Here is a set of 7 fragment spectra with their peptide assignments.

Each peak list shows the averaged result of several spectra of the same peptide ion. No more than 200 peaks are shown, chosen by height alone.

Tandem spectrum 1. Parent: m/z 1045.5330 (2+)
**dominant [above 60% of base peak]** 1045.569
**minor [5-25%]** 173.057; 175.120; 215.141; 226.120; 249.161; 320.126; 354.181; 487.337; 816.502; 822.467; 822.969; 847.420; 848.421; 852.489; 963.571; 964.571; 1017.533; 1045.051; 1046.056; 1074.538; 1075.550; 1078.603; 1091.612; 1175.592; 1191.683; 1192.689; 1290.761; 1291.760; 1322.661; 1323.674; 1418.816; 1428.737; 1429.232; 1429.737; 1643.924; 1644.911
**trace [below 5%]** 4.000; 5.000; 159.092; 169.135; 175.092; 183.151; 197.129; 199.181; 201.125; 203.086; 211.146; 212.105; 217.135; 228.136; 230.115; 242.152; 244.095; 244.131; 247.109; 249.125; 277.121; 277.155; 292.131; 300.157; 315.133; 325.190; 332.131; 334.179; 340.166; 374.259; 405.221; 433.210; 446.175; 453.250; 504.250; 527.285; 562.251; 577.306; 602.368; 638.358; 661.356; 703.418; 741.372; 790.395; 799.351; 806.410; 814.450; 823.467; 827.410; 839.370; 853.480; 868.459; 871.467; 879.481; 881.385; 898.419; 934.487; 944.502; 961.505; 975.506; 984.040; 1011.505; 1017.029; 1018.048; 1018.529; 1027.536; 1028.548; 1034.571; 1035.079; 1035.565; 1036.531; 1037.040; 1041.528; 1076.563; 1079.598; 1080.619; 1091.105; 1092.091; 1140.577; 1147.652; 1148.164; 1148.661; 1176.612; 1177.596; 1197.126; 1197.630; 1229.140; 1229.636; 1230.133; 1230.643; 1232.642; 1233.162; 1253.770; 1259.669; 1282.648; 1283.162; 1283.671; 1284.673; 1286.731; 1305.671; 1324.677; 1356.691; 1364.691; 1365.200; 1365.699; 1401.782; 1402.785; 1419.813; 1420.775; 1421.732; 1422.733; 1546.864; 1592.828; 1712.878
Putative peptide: MAEN[Deamidated]PQQVLDFLTDLAKR - secure, 99%
What each peak is: 175.092 a2, 175.120 y1, 203.086 b2, 300.157 int. DLA, 332.131 b3, 354.181 int. PQQ, 374.259 y3, 453.250 int. PQQV, 487.337 y4, 602.368 y5, 703.418 y6, 816.502 y7, 822.467 y14^2, 822.969 y14^2 13C, 823.467 y14^2 13C2, 871.467 y15-NH3^2, 881.385 b8-H2O, 944.502 y16^2, 963.571 y8, 964.571 y8 13C, 1036.531 parent-H2O^2, 1037.040 parent-NH3^2, 1078.603 y9, 1079.598 y9 13C, 1080.619 y9 13C2, 1191.683 y10, 1192.689 y10 13C, 1290.761 y11, 1291.760 y11 13C, 1401.782 y12-NH3, 1402.785 y12-NH3 13C, 1418.816 y12, 1419.813 y12 13C, 1546.864 y13, 1643.924 y14, 1644.911 y14 13C

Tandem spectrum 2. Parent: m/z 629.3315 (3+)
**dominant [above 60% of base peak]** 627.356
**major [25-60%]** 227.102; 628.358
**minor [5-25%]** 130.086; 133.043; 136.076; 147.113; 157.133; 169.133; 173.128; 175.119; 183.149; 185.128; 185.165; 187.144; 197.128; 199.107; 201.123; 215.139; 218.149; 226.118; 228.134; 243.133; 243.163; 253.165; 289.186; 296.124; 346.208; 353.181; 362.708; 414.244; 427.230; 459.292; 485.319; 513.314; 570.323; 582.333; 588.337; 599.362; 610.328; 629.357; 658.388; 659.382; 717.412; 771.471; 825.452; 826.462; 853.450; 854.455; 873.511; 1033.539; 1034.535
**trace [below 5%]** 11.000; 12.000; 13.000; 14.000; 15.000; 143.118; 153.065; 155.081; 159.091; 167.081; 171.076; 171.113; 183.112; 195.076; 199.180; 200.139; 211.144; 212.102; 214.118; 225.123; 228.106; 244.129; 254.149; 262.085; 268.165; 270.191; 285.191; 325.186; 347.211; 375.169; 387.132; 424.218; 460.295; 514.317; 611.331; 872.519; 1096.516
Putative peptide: LRGSVNPEC[Carbamidomethyl]TLAQ[Deamidated]LGAAK - secure, 98%
What each peak is: 130.086 y1-NH3, 133.043 immonium C(cam), 143.118 int. LG-CO, 147.113 y1, 157.133 int. LA-CO, 171.113 int. LG, 185.128 int. LA, 187.144 int. TL-CO, 197.128 int. TL-H2O, 199.107 int. PE-CO, 200.139 y2-H2O, 201.123 y2-NH3, 212.102 int. NP, 214.118 int. VN, 215.139 int. TL, 218.149 y2, 226.118 int. GSV-H2O, 227.102 int. PE, 228.106 int. PE 13C, 243.133 int. Q[Deamidated]L, 244.129 int. GSV, 253.165 b2-NH3, 262.085 int. C[Carbamidomethyl]T, 270.191 b2, 289.186 y3, 346.208 y4, 347.211 y4 13C, 362.708 b7^2, 375.169 int. C[Carbamidomethyl]TL, 387.132 int. PEC[Carbamidomethyl], 414.244 b4, 427.230 b8^2, 459.292 y5, 460.295 y5 13C, 485.319 a5, 513.314 b5, 514.317 b5 13C, 588.337 y6, 599.362 a6, 610.328 b6-NH3, 611.331 b6-NH3 13C, 627.356 b6, 628.358 b6 13C, 629.357 b6 13C2, 825.452 a8, 853.450 b8, 854.455 b8 13C, 1033.539 y10, 1034.535 y10 13C, 1096.516 b10-H2O

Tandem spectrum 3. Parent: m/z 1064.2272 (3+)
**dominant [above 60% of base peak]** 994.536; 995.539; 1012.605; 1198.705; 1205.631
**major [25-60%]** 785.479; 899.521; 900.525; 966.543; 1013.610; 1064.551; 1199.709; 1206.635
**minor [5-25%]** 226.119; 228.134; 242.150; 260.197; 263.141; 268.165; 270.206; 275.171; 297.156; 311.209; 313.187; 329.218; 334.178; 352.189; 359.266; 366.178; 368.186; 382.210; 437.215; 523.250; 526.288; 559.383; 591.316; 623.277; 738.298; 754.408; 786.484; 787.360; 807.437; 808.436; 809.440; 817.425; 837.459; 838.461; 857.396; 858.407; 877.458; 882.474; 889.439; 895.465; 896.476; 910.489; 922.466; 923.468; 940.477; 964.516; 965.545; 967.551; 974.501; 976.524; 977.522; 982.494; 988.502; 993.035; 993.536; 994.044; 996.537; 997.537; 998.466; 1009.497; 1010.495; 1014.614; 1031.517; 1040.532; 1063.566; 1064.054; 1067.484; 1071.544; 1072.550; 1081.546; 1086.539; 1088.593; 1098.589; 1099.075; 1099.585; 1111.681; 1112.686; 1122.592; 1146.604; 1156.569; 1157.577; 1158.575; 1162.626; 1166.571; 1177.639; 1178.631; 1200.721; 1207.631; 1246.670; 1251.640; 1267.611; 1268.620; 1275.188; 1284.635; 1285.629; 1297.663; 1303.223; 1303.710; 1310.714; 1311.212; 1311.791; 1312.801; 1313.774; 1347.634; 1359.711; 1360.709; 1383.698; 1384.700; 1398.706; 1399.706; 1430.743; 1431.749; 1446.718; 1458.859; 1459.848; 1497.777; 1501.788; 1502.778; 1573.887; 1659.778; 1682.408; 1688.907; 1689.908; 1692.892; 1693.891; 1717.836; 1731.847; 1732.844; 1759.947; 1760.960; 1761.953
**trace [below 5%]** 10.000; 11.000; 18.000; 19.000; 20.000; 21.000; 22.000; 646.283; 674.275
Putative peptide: LYDRLFSVPN[Deamidated]PGAADDFLSVINPESLVIK - secure, 99%
What each peak is: 226.119 int. PGA, 228.134 int. IN, 260.197 y2, 297.156 int. PGAA, 334.178 int. FSV, 359.266 y3, 526.288 int. PESLV, 559.383 y5, 785.479 y7, 786.484 y7 13C, 808.436 b6, 809.440 b6 13C, 877.458 b7-H2O, 895.465 b7, 896.476 b7 13C, 899.521 y8, 900.525 y8 13C, 966.543 a8, 967.551 a8 13C, 976.524 b8-H2O, 977.522 b8-H2O 13C, 993.035 y19^2, 993.536 y19^2 13C, 994.044 y19^2 13C2, 994.536 b8, 995.539 b8 13C, 996.537 b8 13C2, 997.537 b8 13C3, 1012.605 y9, 1013.610 y9 13C, 1014.614 y9 13C2, 1099.075 y21^2, 1099.585 y21^2 13C, 1111.681 y10, 1112.686 y10 13C, 1198.705 y11, 1199.709 y11 13C, 1200.721 y11 13C2, 1311.791 y12, 1312.801 y12 13C, 1458.859 y13, 1459.848 y13 13C, 1573.887 y14, 1688.907 y15, 1689.908 y15 13C, 1759.947 y16, 1760.960 y16 13C, 1761.953 y16 13C2

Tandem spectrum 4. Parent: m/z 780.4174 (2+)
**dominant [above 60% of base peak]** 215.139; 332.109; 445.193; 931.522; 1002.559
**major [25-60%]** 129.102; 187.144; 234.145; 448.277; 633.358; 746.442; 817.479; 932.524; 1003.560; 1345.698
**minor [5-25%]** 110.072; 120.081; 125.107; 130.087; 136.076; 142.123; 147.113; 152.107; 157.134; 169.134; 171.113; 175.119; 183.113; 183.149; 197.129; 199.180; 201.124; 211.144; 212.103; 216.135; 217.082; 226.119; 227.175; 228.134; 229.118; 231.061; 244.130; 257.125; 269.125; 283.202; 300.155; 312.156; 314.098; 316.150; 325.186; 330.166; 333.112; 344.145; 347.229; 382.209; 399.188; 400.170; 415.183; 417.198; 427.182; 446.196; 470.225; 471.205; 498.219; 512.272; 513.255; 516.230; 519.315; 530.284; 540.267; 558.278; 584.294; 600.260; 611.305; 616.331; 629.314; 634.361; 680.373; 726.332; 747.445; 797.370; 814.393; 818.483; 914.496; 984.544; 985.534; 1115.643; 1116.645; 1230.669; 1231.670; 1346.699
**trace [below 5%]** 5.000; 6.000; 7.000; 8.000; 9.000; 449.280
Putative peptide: LTDDLANAINATLSK - secure, 99%
What each peak is: 129.102 y1-H2O, 130.087 y1-NH3, 147.113 y1, 183.113 int. LS-H2O, 187.144 a2, 197.129 b2-H2O, 201.124 int. LS, 215.139 b2, 216.135 y2-H2O, 217.082 int. TD, 228.134 int. IN, 229.118 int. DL, 231.061 int. DD, 234.145 y2, 257.125 int. ANA, 300.155 int. DLA, 312.156 b3-H2O, 314.098 int. TDD-H2O, 330.166 b3, 332.109 int. TDD, 333.112 int. TDD 13C, 344.145 int. DDL, 347.229 y3, 415.183 int. DDLA, 417.198 a4, 427.182 b4-H2O, 445.193 b4, 446.196 b4 13C, 448.277 y4, 449.280 y4 13C, 519.315 y5, 530.284 a5, 540.267 b5-H2O, 558.278 b5, 611.305 b6-H2O, 616.331 y6-NH3, 629.314 b6, 633.358 y6, 634.361 y6 13C, 726.332 b7-NH3, 746.442 y7, 747.445 y7 13C, 797.370 b8-NH3, 814.393 b8, 817.479 y8, 818.483 y8 13C, 914.496 y9-NH3, 931.522 y9, 932.524 y9 13C, 984.544 y10-H2O, 985.534 y10-NH3, 1002.559 y10, 1003.560 y10 13C, 1115.643 y11, 1116.645 y11 13C, 1230.669 y12, 1231.670 y12 13C, 1345.698 y13, 1346.699 y13 13C

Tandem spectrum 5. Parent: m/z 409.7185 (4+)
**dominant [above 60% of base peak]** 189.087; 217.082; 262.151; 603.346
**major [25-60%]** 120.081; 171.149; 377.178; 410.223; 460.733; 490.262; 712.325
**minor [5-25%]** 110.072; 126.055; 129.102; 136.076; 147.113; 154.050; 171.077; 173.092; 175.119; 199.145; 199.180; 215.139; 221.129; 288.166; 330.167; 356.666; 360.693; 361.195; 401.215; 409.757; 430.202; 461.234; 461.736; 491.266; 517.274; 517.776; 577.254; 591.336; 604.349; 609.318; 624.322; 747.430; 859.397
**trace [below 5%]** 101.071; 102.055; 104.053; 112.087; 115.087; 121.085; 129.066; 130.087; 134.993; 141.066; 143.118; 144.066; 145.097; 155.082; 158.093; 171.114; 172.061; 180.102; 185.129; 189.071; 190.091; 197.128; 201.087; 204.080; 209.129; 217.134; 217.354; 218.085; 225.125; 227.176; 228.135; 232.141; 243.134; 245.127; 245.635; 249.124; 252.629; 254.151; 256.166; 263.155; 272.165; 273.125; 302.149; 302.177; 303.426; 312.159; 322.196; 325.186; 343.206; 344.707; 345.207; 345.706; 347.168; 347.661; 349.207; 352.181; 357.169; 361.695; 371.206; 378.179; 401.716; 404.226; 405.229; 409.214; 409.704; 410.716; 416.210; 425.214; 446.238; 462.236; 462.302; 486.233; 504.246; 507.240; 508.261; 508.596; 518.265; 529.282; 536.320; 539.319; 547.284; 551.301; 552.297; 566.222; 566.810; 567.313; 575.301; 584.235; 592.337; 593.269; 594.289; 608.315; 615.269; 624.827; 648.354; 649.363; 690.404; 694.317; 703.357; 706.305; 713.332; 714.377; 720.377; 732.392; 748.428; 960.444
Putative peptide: LM[Oxidation]KDVIAEPYRER - probable, 90%
What each peak is: 102.055 immonium E, 104.053 immonium M, 112.087 immonium R-NH3, 136.076 immonium Y, 158.093 y1-NH3, 175.119 y1, 197.128 b2-CH4SO, 252.629 b4^2, 352.181 y5-NH3^2, 360.693 y5^2, 361.195 y5^2 13C, 361.695 y5^2 13C2, 416.210 y6-H2O^2, 425.214 y6^2, 460.733 y7^2, 461.234 y7^2 13C, 461.736 y7^2 13C2, 462.236 y7^2 13C3, 486.233 b4-H2O, 504.246 b4, 508.261 y12^3, 508.596 y12^3 13C, 517.274 y8^2, 517.776 y8^2 13C, 539.319 b5-CH4SO, 566.810 y9^2, 567.313 y9^2 13C, 624.322 y10^2, 624.827 y10^2 13C, 703.357 y5-NH3, 720.377 y5

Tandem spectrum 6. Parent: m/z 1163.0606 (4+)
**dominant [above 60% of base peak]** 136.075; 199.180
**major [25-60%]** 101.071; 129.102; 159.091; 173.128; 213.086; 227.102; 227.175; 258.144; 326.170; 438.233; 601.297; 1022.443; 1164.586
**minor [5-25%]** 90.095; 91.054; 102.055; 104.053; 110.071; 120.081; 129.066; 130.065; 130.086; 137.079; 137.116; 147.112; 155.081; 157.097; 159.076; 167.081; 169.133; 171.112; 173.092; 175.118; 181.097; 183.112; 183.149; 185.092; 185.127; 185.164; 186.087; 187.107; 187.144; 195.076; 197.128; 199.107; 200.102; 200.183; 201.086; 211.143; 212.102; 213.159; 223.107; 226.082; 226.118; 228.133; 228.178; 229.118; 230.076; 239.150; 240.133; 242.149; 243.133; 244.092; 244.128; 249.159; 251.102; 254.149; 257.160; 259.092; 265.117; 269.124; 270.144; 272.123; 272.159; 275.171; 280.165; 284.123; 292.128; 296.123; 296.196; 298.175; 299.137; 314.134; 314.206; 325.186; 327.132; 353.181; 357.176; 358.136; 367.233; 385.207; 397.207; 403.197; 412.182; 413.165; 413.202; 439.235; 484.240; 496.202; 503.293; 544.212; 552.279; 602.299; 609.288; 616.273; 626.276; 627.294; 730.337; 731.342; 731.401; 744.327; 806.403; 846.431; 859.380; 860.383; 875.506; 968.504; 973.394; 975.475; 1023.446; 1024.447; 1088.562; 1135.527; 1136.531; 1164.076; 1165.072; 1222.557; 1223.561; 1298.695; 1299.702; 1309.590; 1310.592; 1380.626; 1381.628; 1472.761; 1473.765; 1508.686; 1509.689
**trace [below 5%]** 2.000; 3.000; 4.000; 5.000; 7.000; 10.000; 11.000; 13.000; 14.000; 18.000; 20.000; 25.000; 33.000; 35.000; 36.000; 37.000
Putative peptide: LLSPEVANDKTLYPDAETIKNGEWQNDVGAASSIYEEYYQK - probable, 90%
What each peak is: 101.071 immonium Q, 102.055 immonium E, 129.102 y1-H2O, 130.086 y1-NH3, 136.075 immonium Y, 137.079 immonium Y 13C, 147.112 y1, 159.091 immonium W, 199.180 a2, 200.102 int. GAA, 200.183 a2 13C, 227.175 b2, 228.133 int. VGA, 228.178 b2 13C, 257.160 y2-H2O, 258.144 y2-NH3, 272.123 int. DVG, 275.171 y2, 280.165 int. LSP-H2O, 284.123 int. PDA, 296.123 int. SPE-H2O, 296.196 b3-H2O, 298.175 int. LSP, 314.134 int. SPE, 314.206 b3, 326.170 int. PEV, 358.136 int. QND, 397.207 int. PEVA, 413.165 int. PDAE, 413.202 int. SPEV, 438.233 y3, 439.235 y3 13C, 544.212 int. WQND, 601.297 y4, 602.299 y4 13C, 626.276 int. PEVAND, 627.294 int. PDAETI, 730.337 y5, 731.342 y5 13C, 859.380 y6, 860.383 y6 13C, 1022.443 y7, 1023.446 y7 13C, 1024.447 y7 13C2, 1135.527 y8, 1136.531 y8 13C, 1222.557 y9, 1223.561 y9 13C, 1309.590 y10, 1310.592 y10 13C, 1380.626 y11, 1381.628 y11 13C, 1508.686 y13, 1509.689 y13 13C

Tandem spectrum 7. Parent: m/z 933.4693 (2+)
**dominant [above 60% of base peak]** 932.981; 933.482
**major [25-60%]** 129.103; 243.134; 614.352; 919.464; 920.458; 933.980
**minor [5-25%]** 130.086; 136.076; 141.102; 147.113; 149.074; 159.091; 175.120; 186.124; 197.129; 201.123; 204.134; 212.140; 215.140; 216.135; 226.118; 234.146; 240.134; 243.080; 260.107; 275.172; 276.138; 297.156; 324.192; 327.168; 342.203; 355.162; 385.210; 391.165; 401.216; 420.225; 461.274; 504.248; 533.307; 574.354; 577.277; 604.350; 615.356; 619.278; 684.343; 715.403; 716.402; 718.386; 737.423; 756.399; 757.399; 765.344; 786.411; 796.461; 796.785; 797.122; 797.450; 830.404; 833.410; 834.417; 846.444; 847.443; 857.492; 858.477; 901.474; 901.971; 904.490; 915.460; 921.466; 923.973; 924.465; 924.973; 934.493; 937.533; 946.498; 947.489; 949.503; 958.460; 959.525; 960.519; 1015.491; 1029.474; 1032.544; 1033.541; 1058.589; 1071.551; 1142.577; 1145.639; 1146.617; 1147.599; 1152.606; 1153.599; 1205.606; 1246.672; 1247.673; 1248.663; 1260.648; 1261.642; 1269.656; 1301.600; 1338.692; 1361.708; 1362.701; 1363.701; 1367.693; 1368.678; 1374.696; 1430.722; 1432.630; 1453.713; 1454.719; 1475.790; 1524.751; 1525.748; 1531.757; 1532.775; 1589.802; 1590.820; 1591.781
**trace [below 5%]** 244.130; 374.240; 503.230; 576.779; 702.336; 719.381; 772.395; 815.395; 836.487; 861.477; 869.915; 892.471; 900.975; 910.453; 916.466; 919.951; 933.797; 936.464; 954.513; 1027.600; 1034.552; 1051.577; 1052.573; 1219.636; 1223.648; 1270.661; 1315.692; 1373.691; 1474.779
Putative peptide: M[Oxidation]KDIDTLISN[Deamidated]NALWSK - probable, 85%; alternatively M[Oxidation]KDIDTLISNN[Deamidated]ALWSK - outside chance, 10%
What each peak is (best match): 129.103 y1-H2O, 130.086 y1-NH3, 147.113 y1, 159.091 immonium W, 212.140 b2-CH4SO, 216.135 y2-H2O, 234.146 y2, 276.138 b2, 327.168 b3-CH4SO, 391.165 b3, 420.225 y3, 504.248 b4, 533.307 y4, 604.350 y5, 619.278 b5, 718.386 y6, 719.381 y6 13C, 815.395 b7-H2O, 833.410 b7, 834.417 b7 13C, 901.474 parent-CH4SO^2, 901.971 parent-CH4SO^2 13C, 933.482 parent^2, 933.980 parent^2 13C, 934.493 parent^2 13C2, 946.498 b8, 947.489 b8 13C, 1015.491 b9-H2O, 1033.541 b9, 1034.552 b9 13C, 1146.617 y10, 1247.673 y11, 1248.663 y11 13C, 1362.701 y12, 1363.701 y12 13C, 1475.790 y13, 1590.820 y14

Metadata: Material from Escherichia coli was analysed. The fragmentation method was HCD.